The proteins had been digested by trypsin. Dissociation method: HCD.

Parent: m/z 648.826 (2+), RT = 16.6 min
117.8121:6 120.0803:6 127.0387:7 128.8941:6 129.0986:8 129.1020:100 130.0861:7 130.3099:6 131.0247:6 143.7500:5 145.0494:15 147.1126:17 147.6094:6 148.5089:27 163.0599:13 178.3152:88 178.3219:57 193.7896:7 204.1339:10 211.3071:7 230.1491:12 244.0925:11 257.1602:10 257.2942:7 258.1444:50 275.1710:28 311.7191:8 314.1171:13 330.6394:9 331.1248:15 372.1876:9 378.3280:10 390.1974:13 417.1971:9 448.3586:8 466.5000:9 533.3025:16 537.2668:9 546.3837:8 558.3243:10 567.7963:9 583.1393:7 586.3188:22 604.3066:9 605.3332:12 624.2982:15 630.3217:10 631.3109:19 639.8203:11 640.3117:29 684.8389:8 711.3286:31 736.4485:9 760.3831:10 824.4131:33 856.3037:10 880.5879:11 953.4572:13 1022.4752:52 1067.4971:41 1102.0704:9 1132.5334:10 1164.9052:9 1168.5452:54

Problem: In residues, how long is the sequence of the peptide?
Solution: 11 residues.

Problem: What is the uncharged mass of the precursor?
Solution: Using (m/z − 1.00728) × 2, the mass is 1295.637 Da.

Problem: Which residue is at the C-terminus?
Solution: K, that is, lysine.

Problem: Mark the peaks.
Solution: 147.1126 is y1+ +K, 275.1710 is y2+ +Q, 390.1974 is y3+ +D, 537.2668 is y4+ +F, 624.2982 is y5+ +S, 711.3286 is y6+ +S, 824.4131 is y7+ +L, 953.4572 is y8+ +E, 1067.4971 is y9+ +N, 1168.5452 is y10+ +T, 230.1491 is b2+ +KT, 586.3188 is b5+ +NEL, 760.3831 is b7+ +SS, 1022.4752 is b9+ +FD, 129.1020 is y1-H2O+, 130.0861 is y1-NH3+, 257.1602 is y2-H2O+, 258.1444 is y2-NH3+, 372.1876 is y3-H2O+, 1132.5334 is b10-H2O+, 558.3243 is a5+, 639.8203 is prec-H2O++, 640.3117 is prec-NH3++, 244.0925 is internal NE, 417.1971 is internal ELSS, 120.0803 is immonium F

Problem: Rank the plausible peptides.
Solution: KTNELSSFDQK
Probability: 0.99